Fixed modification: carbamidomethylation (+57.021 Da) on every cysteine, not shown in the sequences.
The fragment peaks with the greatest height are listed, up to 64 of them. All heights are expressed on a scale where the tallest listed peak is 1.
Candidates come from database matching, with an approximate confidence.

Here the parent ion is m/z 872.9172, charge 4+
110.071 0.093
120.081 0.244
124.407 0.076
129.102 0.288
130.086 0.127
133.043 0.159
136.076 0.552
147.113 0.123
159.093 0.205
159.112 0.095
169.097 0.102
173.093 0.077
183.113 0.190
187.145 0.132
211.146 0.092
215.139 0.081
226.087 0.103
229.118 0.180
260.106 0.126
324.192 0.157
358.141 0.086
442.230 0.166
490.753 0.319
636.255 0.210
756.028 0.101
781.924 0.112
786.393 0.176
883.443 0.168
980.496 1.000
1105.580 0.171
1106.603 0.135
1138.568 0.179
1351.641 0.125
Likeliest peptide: YNQETPMEICLNGTPALAYLASAPPPLCPSGR (confidence 60%)
Interpreted peaks: 133.043 [immonium C(cam)]; 136.076 [immonium Y]; 169.097 [internal-PA]; 211.146 [internal-PL]; 260.106 [b2-H2O+]; 358.141 [internal-PME]; 442.230 [y8++]; 490.753 [y9++]; 636.255 [b5+]; 786.393 [y7+]; 883.443 [y8+]; 980.496 [y9+]; 1138.568 [y11+]

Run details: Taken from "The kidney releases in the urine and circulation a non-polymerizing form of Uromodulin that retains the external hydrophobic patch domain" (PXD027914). Sample source (organism): Homo sapiens. Experimental condition: material: urine; method: Orbitrap Exploris 480, FAIMS 3 compensation voltages, 180 min gradient. The proteins were cleaved with trypsin. Tandem mass spectra were obtained by HCD.